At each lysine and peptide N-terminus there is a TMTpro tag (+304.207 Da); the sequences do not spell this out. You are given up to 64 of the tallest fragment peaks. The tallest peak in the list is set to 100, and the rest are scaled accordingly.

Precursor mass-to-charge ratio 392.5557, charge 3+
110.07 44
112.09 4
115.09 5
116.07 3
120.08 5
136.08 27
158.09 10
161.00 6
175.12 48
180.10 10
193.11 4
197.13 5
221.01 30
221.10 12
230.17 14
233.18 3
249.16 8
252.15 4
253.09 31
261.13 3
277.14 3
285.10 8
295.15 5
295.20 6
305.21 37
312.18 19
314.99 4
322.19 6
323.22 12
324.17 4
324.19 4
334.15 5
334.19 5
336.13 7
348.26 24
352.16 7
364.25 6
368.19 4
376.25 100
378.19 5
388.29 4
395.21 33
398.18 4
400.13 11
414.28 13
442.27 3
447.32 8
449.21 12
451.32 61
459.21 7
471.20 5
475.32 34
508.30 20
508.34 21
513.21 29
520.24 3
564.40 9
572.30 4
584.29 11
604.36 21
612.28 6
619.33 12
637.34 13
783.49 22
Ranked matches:
1. AVELM(+15.99)HR (0.99)
Mods: oxidation on M5 | Chemical formula: C44[13C]7H87N13[15N]2O14S | Theoretical neutral mass: 1174.6453 Da | Precursor error: -0.0 ppm | Bond coverage: 6 of 6 | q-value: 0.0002 | Species: Mus musculus | Observed mass: 1174.645 Da | Residues the ladder does not order: none
Ion assignments: immonium H at 110.07; immonium R-NH3 at 112.09; y1-NH3 at 158.09; y1 at 175.12; y2-NH3 at 295.15; cleaved tag at 305.21; y2 at 312.18; a1 at 348.26; b1 at 376.25; y3-CH4SO at 395.21; LM(+15.99)H internal at 398.18; a2 at 447.32; y3 at 459.21; b2 at 475.32; y4-CH4SO at 508.30; y4 at 572.30; b3 at 604.36; y5-CH4SO at 637.34

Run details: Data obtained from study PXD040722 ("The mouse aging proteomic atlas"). The sample analysed here came from Mus musculus. Sample conditions: strain: C57BL/6J; genotype: wild type; mixed in run: ages 6, 15, 24 and 30 months. The digest was prepared with trypsin. The spectra were recorded on Orbitrap Fusion Lumos.